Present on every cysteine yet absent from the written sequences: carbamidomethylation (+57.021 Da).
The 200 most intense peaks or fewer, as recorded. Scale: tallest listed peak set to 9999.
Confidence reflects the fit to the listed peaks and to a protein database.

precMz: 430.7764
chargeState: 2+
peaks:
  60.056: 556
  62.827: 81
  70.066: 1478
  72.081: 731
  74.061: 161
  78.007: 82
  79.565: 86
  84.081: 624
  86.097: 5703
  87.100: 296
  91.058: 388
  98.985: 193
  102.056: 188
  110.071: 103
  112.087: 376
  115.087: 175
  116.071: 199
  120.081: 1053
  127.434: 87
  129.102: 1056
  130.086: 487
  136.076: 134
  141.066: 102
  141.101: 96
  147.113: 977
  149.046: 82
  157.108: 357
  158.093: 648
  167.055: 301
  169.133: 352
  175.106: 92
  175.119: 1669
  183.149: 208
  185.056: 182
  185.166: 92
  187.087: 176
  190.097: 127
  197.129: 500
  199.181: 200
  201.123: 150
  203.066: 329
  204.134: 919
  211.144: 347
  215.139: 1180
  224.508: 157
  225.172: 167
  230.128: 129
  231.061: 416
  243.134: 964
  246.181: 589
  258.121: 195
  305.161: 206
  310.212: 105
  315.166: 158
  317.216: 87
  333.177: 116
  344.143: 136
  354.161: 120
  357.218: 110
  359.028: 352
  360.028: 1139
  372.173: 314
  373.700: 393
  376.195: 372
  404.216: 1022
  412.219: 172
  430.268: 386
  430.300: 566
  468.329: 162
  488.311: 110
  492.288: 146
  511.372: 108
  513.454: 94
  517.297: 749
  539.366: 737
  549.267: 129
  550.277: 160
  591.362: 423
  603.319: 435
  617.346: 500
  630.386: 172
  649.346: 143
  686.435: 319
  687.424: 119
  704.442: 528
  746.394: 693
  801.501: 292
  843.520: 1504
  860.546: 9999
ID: RLVVAFR
P(correct): 99%
PTMs: none; Calculated monoisotopic mass: 859.5392 Da; Precursor error: -1.1 ppm; Matched intensity: 49%; Cleavages seen: 6 of 6; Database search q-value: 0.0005; Order not fixed by the main ion series: none
Fragment assignments: 72.081 is imm V | 86.097 is imm L/I | 87.100 is imm L/I M+1 | 112.087 is imm R-17 | 120.081 is imm F | 157.108 is y1-18 | 158.093 is y1-17 | 175.119 is y1 | 305.161 is y2-17 | 376.195 is y3-17 | 468.329 is b4 | 492.288 is y4 | 511.372 is a5 | 539.366 is b5 | 591.362 is y5 | 686.435 is b6 | 687.424 is y6-17 | 704.442 is y6 | 860.546 is precursor

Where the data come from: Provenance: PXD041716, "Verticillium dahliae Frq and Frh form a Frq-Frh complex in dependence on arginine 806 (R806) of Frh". Origin (species): Verticillium dahliae JR2. Sample conditions: strain: JR2; material: mycelium; medium: simulated xylem medium; time: 2 days; extract: GFP pull-down eluate. Digestion was done with trypsin. Instrument for these spectra: Q Exactive HF. The software merged each recognised isotope cluster into one peak at charge 1.